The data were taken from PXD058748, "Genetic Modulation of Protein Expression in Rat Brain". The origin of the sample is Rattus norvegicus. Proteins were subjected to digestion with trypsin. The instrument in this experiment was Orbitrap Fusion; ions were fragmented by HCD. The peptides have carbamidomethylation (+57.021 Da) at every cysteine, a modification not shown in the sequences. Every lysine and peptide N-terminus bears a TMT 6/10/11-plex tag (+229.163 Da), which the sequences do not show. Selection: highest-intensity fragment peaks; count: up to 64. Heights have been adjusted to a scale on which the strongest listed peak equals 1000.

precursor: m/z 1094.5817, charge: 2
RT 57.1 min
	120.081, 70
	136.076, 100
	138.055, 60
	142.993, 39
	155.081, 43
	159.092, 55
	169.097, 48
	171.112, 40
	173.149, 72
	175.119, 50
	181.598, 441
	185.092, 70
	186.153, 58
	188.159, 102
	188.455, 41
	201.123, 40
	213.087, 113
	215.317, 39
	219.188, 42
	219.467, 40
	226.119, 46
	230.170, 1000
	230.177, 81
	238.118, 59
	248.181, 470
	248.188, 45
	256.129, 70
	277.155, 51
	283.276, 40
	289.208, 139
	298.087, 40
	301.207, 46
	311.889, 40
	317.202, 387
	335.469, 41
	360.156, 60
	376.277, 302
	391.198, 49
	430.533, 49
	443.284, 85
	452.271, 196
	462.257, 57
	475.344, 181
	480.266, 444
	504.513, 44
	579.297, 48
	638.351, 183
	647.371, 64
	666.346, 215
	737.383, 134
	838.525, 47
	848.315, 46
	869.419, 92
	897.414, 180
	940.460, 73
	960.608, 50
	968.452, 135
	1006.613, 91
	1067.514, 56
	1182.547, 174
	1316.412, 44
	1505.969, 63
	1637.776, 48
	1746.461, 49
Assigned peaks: 376.28 (y1); 475.34 (y2); 838.53 (y5); 1006.61 (y7); 317.20 (b1); 480.27 (b2); 666.35 (b3); 737.38 (b4); 897.41 (b5); 968.45 (b6); 1067.51 (b7); 1182.55 (b8); 462.26 (b2-H2O); 289.21 (a1); 452.27 (a2); 638.35 (a3); 869.42 (a5); 940.46 (a6); 169.10 (internal-PA); 171.11 (internal-AV); 185.09 (internal-DP-CO); 213.09 (internal-DP); 238.12 (internal-PAS-H2O); 256.13 (internal-PAS); 277.16 (internal-YL); 136.08 (imm. Y); 159.09 (imm. W); 230.17 (cleaved tag)
Candidates:
1) SYWACAVDPASYLVK	99%
Modified residues: only the fixed ones | Formula: C96[13C]8H156N20[15N]2O27S | Mass error: +2.2 ppm | Explained intensity: 64% | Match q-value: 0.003 | Source protein: Tripartite motif-containing protein 46 (Trim46, A0A0G2JXN2) | Taxon: Rattus norvegicus | Residues the ladder does not order: P9-A10, S11-L13